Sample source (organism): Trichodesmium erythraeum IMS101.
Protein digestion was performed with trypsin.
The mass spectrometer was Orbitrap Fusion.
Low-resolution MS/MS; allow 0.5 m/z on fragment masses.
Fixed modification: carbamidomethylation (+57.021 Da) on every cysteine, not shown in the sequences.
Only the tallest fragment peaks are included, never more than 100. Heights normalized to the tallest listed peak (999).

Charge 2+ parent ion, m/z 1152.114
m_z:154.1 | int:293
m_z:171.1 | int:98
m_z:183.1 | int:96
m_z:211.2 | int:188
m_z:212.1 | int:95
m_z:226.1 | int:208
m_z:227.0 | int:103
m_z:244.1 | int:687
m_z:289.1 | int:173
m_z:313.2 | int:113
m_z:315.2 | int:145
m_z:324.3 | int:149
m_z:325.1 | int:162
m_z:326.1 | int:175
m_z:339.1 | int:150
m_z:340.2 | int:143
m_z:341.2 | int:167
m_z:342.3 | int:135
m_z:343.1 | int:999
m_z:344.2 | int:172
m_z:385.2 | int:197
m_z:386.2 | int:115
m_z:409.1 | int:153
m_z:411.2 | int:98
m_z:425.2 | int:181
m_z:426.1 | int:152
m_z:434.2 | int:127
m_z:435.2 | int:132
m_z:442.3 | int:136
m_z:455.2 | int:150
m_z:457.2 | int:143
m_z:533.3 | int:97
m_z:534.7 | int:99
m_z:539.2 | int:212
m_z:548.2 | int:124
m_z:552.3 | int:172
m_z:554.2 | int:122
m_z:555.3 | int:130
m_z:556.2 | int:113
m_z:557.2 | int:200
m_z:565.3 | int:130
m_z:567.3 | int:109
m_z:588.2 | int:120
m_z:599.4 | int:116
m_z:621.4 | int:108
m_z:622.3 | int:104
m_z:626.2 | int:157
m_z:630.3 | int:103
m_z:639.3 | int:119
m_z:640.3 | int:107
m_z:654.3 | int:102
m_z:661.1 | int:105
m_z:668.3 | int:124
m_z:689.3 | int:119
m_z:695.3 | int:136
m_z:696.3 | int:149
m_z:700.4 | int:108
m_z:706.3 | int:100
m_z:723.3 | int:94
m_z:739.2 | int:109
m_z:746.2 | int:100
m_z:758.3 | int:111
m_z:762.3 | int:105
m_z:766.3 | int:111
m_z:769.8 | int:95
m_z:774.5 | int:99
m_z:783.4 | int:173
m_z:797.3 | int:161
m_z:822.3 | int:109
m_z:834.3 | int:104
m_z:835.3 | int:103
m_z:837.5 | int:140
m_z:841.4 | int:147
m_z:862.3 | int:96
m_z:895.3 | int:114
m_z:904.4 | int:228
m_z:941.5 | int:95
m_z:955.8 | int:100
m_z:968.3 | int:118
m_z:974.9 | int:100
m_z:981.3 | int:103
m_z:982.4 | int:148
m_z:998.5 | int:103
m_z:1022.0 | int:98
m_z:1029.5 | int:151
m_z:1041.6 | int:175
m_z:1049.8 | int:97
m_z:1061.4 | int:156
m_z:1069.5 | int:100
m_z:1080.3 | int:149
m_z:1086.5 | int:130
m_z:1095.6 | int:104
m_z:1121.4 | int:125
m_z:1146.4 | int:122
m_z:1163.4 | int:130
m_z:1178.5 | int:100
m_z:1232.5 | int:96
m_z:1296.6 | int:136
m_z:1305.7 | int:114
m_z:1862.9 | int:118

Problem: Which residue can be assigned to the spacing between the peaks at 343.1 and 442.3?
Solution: Measured gap 99.2 versus residue mass 99.1: a match to valine (V).

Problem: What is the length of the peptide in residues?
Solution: Length: 21 residues.

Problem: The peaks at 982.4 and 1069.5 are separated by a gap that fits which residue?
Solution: The two peaks differ by 87.1; this matches serine (S), residue mass 87.0.

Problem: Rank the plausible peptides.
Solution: NEVVPILPDGLSSDYFSLLPK [99%]

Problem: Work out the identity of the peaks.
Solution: 557.2 is y5, 982.4 is y8, 1069.5 is y9, 769.8 is y14^2+, 343.1 is b3, 442.3 is b4, 539.2 is b5, 862.3 is b8, 339.1 is y3-H2O, 325.1 is b3-H2O, 326.1 is b3-NH3, 425.2 is b4-NH3, 315.2 is a3, 226.1 is b2-H2O or y2-H2O, 244.1 is y2 or b2